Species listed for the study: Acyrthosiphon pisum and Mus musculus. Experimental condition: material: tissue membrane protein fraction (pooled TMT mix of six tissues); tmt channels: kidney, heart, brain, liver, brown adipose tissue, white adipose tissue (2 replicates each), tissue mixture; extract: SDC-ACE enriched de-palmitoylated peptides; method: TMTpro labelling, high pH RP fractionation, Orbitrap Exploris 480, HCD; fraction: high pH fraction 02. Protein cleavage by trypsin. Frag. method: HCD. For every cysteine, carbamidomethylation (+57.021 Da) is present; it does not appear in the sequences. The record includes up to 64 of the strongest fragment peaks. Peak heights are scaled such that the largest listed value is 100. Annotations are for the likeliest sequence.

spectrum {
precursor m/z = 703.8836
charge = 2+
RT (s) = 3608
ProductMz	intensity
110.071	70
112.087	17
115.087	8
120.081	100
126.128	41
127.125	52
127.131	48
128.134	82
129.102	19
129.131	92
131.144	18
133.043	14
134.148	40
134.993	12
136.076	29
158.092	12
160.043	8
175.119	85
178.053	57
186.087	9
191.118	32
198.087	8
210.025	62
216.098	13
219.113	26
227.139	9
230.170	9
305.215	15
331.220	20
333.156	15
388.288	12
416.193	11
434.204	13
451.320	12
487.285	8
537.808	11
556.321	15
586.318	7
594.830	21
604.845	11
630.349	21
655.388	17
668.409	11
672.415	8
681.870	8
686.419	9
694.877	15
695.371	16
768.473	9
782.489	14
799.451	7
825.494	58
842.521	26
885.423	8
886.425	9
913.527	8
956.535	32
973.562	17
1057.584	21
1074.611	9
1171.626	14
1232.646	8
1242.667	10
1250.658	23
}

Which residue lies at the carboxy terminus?
Arginine, symbol R.

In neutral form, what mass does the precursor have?
A neutral mass of 1405.753 Da follows from (m/z − 1.00728) × 2.

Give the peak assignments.
- 175.119: y(1)+ +R
- 331.220: y(2)+ +R
- 672.415: y(5)+ +VIE
- 842.521: y(7)+ +GL
- 973.562: y(8)+ +M
- 487.285: y(8)++
- 1074.611: y(9)+ +T
- 537.808: y(9)++
- 594.830: y(10)++ +N
- 630.349: y(11)++ +A
- 219.113: b(2)+ +FA
- 333.156: b(3)+ +N
- 434.204: b(4)+ +T
- 1232.646: b(11)+
- 158.092: y(1)-NH3+
- 556.321: y(4)-NH3+
- 655.388: y(5)-NH3+
- 768.473: y(6)-NH3+
- 825.494: y(7)-NH3+
- 956.535: y(8)-NH3+
- 1057.584: y(9)-NH3+
- 1171.626: y(10)-NH3+
- 586.318: y(10)-NH3++
- 1242.667: y(11)-NH3+
- 416.193: b(4)-H2O+
- 191.118: a(2)+
- 694.877: p-H2O++
- 695.371: p-NH3++
- 186.087: internal-AN
- 198.087: internal-NT-H2O
- 216.098: internal-NT
- 112.087: Imm-R-NH3
- 120.081: Imm-F

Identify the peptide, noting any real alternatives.
FANTMGLVIERR
ID confidence: firm, 99%